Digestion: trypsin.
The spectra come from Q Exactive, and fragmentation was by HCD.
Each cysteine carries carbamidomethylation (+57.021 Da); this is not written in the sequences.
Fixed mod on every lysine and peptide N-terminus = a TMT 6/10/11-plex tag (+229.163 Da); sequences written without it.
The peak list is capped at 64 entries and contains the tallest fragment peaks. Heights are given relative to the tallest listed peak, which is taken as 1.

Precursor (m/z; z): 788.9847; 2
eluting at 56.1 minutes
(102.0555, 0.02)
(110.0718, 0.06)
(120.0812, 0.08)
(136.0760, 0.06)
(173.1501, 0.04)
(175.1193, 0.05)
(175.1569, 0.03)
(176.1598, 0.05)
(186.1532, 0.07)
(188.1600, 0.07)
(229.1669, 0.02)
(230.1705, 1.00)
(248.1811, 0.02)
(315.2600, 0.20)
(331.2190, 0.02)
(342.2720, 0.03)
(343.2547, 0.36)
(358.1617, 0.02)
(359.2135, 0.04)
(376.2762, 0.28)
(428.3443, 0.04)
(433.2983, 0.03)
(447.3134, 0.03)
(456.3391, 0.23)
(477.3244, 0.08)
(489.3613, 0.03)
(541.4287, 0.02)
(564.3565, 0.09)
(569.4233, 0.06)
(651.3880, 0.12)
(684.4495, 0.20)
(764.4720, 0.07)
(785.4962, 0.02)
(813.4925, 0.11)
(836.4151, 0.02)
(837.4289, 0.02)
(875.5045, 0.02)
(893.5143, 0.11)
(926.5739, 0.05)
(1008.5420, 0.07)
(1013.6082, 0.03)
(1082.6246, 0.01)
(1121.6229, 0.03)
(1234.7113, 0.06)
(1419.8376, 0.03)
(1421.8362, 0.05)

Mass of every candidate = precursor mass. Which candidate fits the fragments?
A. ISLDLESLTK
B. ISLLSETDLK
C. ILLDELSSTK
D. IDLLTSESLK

Candidate C. b and y ions matched: 4 for A, 4 for B, 16 for C and 7 for D.

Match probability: 0.99
Peak annotations:
  376.28 y1
  477.32 y2
  564.36 y3
  651.39 y4
  764.47 y5
  893.51 y6
  1008.54 y7
  1121.62 y8
  1234.71 y9
  343.25 b1
  456.34 b2
  569.42 b3
  684.45 b4
  813.49 b5
  926.57 b6
  1013.61 b7
  875.50 y6-18
  1082.62 b8-18
  315.26 a1
  428.34 a2
  541.43 a3
  785.50 a5
  358.16 internal LDE
  102.06 immonium E
  230.17 whole tag